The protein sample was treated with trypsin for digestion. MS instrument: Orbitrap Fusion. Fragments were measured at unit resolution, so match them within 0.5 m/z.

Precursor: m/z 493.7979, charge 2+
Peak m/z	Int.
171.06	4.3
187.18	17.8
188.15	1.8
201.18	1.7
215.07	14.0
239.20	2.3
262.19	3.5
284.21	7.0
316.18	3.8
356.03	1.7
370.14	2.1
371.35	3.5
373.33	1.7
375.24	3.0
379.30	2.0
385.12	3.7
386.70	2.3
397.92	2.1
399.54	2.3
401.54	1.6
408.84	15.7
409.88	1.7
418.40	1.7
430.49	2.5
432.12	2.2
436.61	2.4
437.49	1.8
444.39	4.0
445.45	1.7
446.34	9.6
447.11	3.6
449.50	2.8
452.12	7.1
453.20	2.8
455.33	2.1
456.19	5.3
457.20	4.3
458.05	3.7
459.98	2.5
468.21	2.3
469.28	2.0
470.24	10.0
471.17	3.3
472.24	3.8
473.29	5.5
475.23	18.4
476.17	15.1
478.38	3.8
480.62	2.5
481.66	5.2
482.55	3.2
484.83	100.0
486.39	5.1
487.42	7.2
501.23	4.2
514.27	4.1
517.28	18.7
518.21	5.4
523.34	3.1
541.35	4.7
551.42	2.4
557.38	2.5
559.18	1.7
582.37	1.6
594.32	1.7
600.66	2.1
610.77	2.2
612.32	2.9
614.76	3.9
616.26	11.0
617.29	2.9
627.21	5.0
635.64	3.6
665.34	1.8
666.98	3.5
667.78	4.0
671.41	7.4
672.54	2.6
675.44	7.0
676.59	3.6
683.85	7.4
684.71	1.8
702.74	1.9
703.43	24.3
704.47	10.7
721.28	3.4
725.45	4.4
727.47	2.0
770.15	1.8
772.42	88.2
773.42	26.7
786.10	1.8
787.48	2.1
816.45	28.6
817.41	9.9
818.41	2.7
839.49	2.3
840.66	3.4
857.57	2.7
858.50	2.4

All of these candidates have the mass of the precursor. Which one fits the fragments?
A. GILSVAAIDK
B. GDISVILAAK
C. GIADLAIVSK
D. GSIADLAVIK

Answer: A
A count of matched b and y ions gives 16 for A, 4 for B, 10 for C and 5 for D.

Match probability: 99%
Fragment matches: 262.19 is y2 +DK, 375.24 is y3 +I, 446.34 is y4 +A, 517.28 is y5 +A, 616.26 is y6 +V, 703.43 is y7 +S, 816.45 is y8 +L, 408.84 is y8^2, 171.06 is b2 +GI, 284.21 is b3 +L, 470.24 is b5 +SV, 541.35 is b6 +A, 612.32 is b7 +A, 725.45 is b8 +I, 523.34 is b6-H2O, 484.83 is precursor-H2O^2, 471.17 is b5+i, 518.21 is y5+i, 617.29 is y6+i, 704.47 is y7+i, 817.41 is y8+i